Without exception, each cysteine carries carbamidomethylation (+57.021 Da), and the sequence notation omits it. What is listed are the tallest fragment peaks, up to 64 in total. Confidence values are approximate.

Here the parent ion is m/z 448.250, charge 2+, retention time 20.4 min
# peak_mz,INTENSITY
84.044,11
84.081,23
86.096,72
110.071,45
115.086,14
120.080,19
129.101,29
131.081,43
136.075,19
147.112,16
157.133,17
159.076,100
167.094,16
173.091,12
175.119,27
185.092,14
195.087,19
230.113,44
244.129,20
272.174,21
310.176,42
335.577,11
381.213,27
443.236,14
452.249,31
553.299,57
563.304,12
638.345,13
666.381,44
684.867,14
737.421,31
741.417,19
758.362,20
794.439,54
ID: TGALTAAYK (99%)
PTMs: none | Chemical formula: C40H66N10O13 | Calculated monoisotopic mass: 894.4811 Da | Share of listed intensity explained: 68% | Cleavages seen: 8 of 8 | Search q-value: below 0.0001 | From protein: Tyrosine specific protein phosphatases domain-containing protein (TGME49_221230, S8FDZ3) | Residues: 353-361 | Taxon: Toxoplasma gondii | Residues the ladder does not order: none
Marked peaks:
84.081 → immonium K-NH3
86.096 → immonium L/I
129.101 → y(1)-H2O+
131.081 → a(2)+
136.075 → immonium Y
147.112 → y(1)+
159.076 → b(2)+
173.091 → internal-TA
230.113 → b(3)+
244.129 → internal-TAA
310.176 → y(2)+
381.213 → y(3)+
452.249 → y(4)+
553.299 → y(5)+
666.381 → y(6)+
737.421 → y(7)+
794.439 → y(8)+

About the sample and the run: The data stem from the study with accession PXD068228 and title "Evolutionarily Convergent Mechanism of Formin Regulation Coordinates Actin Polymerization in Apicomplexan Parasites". The biological material was derived from Toxoplasma gondii ME49. Sample details: strain: ME49; extract: in-gel tryptic digest. The protease used was trypsin. Run on Orbitrap Eclipse.